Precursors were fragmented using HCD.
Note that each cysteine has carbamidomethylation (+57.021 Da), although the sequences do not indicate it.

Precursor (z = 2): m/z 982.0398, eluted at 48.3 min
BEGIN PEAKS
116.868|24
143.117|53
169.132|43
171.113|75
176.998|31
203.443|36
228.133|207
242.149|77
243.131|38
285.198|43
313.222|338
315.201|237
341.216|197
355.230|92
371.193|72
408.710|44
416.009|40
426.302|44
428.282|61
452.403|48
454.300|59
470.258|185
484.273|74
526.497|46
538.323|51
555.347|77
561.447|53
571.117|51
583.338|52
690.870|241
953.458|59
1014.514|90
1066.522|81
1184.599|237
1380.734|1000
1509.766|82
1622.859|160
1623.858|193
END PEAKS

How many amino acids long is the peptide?
A total of 19 residues.

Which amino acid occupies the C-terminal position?
K, that is, lysine.

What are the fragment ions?
y3 at 315.201 | y4 at 428.282 | y9 at 1014.514 | y11 at 1184.599 | y13 at 1380.734 | y13^2 at 690.870 | y14 at 1509.766 | y15 at 1622.859 | b2 at 171.113 | b3 at 228.133 | b4 at 341.216 | b5 at 454.300 | b6 at 583.338 | a2 at 143.117 | a4 at 313.222 | a5 at 426.302 | a6 at 555.347 | int. LQ at 242.149 | int. LE at 243.131 | int. AGIL at 355.230 | int. LQE at 371.193 | y15 isotope at 1623.858

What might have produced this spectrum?
VAGILEPVGLQEEAELPAK
ID confidence: very high
Other candidates: -